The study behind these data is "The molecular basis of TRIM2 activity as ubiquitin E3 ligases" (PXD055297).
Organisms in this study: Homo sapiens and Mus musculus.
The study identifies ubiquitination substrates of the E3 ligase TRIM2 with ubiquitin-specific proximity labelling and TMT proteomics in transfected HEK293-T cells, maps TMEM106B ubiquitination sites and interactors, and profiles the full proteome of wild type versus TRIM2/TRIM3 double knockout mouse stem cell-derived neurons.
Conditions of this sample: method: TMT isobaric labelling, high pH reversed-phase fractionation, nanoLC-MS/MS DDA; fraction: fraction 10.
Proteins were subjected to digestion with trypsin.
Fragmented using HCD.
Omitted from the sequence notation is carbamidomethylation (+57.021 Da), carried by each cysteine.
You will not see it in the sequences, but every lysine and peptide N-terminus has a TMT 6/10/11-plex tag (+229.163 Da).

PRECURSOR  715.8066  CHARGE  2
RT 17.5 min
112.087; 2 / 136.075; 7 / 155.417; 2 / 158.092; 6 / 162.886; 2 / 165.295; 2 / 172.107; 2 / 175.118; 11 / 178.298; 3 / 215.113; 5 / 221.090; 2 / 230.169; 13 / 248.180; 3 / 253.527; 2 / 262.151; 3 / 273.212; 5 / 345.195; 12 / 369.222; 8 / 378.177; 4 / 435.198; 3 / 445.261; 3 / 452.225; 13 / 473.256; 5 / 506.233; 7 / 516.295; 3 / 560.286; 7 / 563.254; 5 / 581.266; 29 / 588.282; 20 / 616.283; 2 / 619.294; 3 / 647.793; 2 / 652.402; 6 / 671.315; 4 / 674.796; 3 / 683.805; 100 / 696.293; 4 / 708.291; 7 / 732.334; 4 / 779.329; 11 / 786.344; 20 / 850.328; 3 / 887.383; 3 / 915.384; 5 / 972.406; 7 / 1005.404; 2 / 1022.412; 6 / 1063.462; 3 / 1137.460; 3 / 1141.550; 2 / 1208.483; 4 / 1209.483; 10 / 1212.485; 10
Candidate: DQDM[+15.9949]DEGYGR
Chance of being right: 99%
Chemical formula: C54[13C]4H88N15[15N]O24S
Calculated monoisotopic mass: 1429.5983 Da
Intensity explained: 73%
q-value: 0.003
Protein's organism: Mus musculus
Residues the ladder does not order: G7-G9
Assignments:
ion	m/z
imm(R-17)	112.087
imm(Y)	136.075
y1-17	158.092
y1	175.118
y2-17	215.113
intact tag	230.169
b1	345.195
y3-17	378.177
y4-17	435.198
a2	445.261
y4	452.225
b2	473.256
a3	560.286
y5-18	563.254
y5	581.266
b3	588.282
b4-64	671.315
precursor-64^2	683.805
y6	696.293
y7-64	779.329
b5-64	786.344
b6-64	915.384
b7-64	972.406
y9-64	1022.412